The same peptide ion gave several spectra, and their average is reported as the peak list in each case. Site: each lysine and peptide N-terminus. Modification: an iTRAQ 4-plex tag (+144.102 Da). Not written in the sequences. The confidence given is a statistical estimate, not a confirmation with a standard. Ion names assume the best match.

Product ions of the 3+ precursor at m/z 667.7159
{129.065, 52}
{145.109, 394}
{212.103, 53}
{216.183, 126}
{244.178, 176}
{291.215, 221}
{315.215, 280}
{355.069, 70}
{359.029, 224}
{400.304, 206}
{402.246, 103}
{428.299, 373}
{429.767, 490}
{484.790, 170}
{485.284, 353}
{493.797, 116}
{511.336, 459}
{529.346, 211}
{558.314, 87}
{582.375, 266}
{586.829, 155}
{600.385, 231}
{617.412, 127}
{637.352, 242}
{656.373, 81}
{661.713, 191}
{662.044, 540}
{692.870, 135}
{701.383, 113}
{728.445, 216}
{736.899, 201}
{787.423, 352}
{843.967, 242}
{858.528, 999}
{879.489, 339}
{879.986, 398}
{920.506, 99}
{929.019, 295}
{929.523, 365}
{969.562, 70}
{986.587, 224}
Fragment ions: cleaved tag = 145.109, a1 = 216.183, b1 = 244.178, b2 = 315.215, a3 = 400.304, y3 = 402.246, b3 = 428.299, y6(2+) = 429.767, y7-H2O(2+) = 484.790, y7-NH3(2+) = 485.284, y7(2+) = 493.797, b4-H2O = 511.336, b4 = 529.346, y8(2+) = 558.314, b5-H2O = 582.375, y9(2+) = 586.829, b5 = 600.385, y10(2+) = 637.352, parent-H2O(3+) = 661.713, parent-NH3(3+) = 662.044, y11-NH3(2+) = 692.870, y11(2+) = 701.383, b6 = 728.445, y12(2+) = 736.899, y13(2+) = 787.423, y14(2+) = 843.967, y6 = 858.528, y15(2+) = 879.489, y15(2+) 13C = 879.986, y7-NH3 = 969.562, y7 = 986.587
Top candidate: VALTAQTGEQPSKINR
Match probability: 99%
Calculated mass: 2000.1258 Da
Matched intensity: 84%
Backbone bonds with an ion: 11 of 15
Order taken from the database: P11-K13, I14-R16

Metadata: Sample organism: Plasmodium falciparum. Acquired with HCD fragmentation.